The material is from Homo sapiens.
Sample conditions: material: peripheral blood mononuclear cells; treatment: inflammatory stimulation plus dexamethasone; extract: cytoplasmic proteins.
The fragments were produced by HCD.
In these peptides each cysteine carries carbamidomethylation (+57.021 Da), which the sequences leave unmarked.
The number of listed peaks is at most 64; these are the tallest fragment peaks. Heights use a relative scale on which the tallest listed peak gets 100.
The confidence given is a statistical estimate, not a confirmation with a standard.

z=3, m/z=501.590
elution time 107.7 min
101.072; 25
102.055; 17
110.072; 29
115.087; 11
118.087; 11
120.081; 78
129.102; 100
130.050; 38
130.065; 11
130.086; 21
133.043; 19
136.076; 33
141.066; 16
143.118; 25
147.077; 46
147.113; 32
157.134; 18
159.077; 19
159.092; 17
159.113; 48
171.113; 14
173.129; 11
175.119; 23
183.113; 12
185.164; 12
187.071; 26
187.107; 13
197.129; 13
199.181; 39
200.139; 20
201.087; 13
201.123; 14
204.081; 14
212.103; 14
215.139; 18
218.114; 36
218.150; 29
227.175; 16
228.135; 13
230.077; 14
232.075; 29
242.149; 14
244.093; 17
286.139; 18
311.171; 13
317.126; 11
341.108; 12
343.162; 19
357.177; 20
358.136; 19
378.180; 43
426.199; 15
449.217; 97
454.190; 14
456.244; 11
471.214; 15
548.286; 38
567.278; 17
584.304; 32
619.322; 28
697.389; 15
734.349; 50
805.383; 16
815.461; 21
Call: LLQDN[Deamidated]IADAVACAK, probability 0.40; LLQDNIADAVACAK at M+1, probability 0.40; LLQ[Deamidated]DNIADAVACAK, probability 0.15
Organism: Homo sapiens
Neutral mass: 1501.748 Da
Ions assigned under the best match: 129.102 is y1-H2O; 449.217 is y4; 734.349 is y7; 378.180 is y3; 199.181 is a2; 548.286 is y5; 147.113 is y1; 218.150 is y2; 619.322 is y6; 101.072 is immonium Q; 130.086 is y1-NH3; 357.177 is LQD internal; 200.139 is y2-H2O; 133.043 is immonium C(cam); 286.139 is DAV internal; 567.278 is b5-H2O; 227.175 is b2; 805.383 is y8; 426.199 is y12 3+; 242.149 is AVA internal; 201.123 is y2-NH3